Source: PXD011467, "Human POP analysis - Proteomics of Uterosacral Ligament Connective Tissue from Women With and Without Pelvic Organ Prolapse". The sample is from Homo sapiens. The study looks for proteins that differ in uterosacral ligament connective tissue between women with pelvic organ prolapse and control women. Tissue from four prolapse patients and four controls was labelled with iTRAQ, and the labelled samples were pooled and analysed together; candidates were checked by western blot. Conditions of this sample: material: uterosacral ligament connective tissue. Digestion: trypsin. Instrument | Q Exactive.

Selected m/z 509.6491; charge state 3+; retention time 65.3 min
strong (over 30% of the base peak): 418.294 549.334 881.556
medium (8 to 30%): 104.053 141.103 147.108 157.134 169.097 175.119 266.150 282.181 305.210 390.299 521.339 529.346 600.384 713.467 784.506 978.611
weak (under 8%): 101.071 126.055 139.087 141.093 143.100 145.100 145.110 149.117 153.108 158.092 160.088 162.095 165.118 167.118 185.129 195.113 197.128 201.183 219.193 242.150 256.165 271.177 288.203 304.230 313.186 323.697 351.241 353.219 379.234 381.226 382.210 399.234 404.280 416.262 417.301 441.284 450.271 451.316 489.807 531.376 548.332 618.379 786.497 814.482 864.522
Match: (itraq8)-IMPPALALQLR (0.99)
Modified residues: an iTRAQ 8-plex tag on the N-terminus
Theoretical neutral mass: 1525.9321 Da
Error: -4.3 ppm
Intensity explained: 82%
Bond coverage: 10 of 10
Neutral mass: 1525.925 Da
Fragment assignments: 418.294 is b1; 549.334 is b2; 881.556 is y8; 600.384 is y5; 713.467 is y6; 784.506 is y7; 175.119 is y1; 141.103 is internal-PA-CO; 305.210 is whole tag; 529.346 is y4; 104.053 is immonium M; 169.097 is internal-PA; 390.299 is a1; 521.339 is a2; 266.150 is internal-PPA; 978.611 is y9; 157.134 is internal-AL-CO; 282.181 is internal-PAL; 416.262 is y3; 158.092 is y1-NH3; 353.219 is internal-PALA; 195.113 is internal-PP; 489.807 is y9^2+; 814.482 is b5; 185.129 is internal-AL; 242.150 is internal-LQ; 313.186 is internal-ALQ; 288.203 is y2; 271.177 is y2-NH3; 399.234 is y3-NH3; 101.071 is immonium Q; 441.284 is y8^2+; 379.234 is internal-PPAL; 450.271 is internal-PPALA; 256.165 is internal-ALA; 167.118 is internal-PP-CO